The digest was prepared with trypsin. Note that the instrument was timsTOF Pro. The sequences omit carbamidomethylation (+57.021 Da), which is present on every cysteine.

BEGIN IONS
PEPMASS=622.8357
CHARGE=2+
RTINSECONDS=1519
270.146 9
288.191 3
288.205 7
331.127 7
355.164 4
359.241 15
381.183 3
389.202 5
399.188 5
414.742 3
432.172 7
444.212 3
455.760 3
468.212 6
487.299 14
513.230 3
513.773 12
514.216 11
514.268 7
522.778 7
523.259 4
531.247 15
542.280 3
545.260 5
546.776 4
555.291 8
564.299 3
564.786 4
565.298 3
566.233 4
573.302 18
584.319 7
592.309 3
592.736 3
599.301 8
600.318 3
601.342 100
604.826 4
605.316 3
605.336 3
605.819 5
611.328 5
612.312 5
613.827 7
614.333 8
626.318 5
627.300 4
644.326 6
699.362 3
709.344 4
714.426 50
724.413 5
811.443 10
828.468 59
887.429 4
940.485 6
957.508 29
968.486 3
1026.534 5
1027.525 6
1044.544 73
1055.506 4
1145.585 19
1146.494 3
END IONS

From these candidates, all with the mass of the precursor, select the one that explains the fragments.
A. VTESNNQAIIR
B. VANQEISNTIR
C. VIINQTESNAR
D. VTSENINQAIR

The answer is D. b and y ions matched: 9 for A, 3 for B, 2 for C and 14 for D.

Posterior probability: 99%
Assignments: 601.342: y5+ | 1044.544: y9+ | 828.468: y7+ | 714.426: y6+ | 957.508: y8+ | 1145.585: y10+ | 573.302: y10++ | 359.241: y3+ | 531.247: b5+ | 487.299: y4+ | 513.773: y9-H2O++ | 514.216: b5-NH3+ | 811.443: y7-NH3+ | 270.146: b3-H2O+ | 614.333: prec-H2O++ 13C | 522.778: y9++ | 613.827: prec-H2O++ | 584.319: y5-NH3+ | 288.205: y2+ | 331.127: int. SEN | 432.172: int. TSEN | 514.268: y9-NH3++ | 644.326: b6+ | 1027.525: y9-NH3+ | 940.485: y8-NH3+ | 399.188: b4-H2O+ | 626.318: b6-H2O+ | 1026.534: y9-H2O+ | 627.300: b6-NH3+ | 564.786: y10-NH3++ | 444.212: int. SENI | 564.299: y10-H2O++ | 513.230: b5-H2O+ | 414.742: y7++